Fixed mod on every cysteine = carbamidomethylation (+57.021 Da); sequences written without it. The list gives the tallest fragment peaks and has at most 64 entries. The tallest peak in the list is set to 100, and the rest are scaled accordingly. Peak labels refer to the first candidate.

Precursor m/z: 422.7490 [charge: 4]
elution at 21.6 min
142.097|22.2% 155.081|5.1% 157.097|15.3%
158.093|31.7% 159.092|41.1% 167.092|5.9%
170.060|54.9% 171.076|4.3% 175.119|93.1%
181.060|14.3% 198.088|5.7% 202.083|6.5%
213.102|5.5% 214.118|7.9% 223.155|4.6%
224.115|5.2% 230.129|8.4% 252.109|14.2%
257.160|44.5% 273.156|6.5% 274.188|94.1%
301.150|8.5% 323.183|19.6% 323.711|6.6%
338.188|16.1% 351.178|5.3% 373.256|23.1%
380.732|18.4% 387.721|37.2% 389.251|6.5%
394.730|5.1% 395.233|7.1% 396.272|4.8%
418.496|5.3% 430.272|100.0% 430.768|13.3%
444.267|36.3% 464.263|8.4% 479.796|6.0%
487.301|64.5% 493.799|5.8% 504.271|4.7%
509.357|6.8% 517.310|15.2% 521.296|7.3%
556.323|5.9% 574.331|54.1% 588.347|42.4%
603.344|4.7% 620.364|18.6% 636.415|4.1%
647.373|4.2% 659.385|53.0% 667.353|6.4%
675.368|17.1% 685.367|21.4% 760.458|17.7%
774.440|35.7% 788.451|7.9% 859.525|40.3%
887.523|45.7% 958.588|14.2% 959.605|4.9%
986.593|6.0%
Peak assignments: y1 (175.119); y2 (274.188); y3 (373.256); y4 (430.272); y5 (487.301); y6 (574.331); b2 (157.097); b3 (214.118); b4 (351.178); b5 (464.263); b6 (620.364); b8 (774.440); b8++ (387.721); b9 (887.523); b9++ (444.267); b10 (986.593); b10++ (493.799); y1-NH3 (158.093); y2-NH3 (257.160); y6-H2O (556.323); y7-NH3 (685.367); b6-NH3 (603.344); a4 (323.183); a9 (859.525); precursor-NH3++++ (418.496); int PG (155.081); int SGG (202.083); int GGH (252.109); int SGGV (301.150)
Proposed peptide: VGGHLRPGIVQSGGVVR
P(correct): 99%
Could also be: none
Calculated mass: 1686.9642 Da | Bond coverage: 14 of 16 | Organism: Homo sapiens | Observed mass: 1686.967 Da | Residues whose order the peaks leave open: V1-G2, P7-G8

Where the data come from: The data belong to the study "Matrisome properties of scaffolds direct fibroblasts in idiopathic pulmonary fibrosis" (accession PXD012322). The biological material was derived from Homo sapiens. The sample was digested using trypsin. The instrument was Q Exactive, and the fragmentation method was HCD.